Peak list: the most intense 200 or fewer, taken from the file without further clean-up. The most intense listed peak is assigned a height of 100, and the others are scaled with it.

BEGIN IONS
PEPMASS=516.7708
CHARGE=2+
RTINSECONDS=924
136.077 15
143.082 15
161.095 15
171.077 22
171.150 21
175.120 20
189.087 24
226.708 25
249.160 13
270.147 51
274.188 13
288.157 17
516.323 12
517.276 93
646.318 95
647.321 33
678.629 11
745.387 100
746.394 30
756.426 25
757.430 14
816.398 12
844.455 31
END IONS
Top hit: STVVEGGEVR (99%)
PTMs: none; Formula: C42H73N13O17; Calculated monoisotopic mass: 1031.5247 Da; Explained intensity: 64%; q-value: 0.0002; Taxon: Homo sapiens; Observed mass: 1031.527 Da; Order not shown by the fragments: S1-T2, E5-E8
Assignments: 175.120 y1, 274.188 y2, 646.318 y6, 745.387 y7, 844.455 y8, 189.087 b2, 288.157 b3, 171.077 b2-18, 270.147 b3-18, 161.095 a2, 647.321 y6+i, 746.394 y7+i

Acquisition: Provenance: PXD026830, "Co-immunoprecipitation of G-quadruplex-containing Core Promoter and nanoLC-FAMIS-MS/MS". The sample is from Homo sapiens. Digestion was done with trypsin. MS instrument: Orbitrap Exploris 480 | fragmentation: HCD.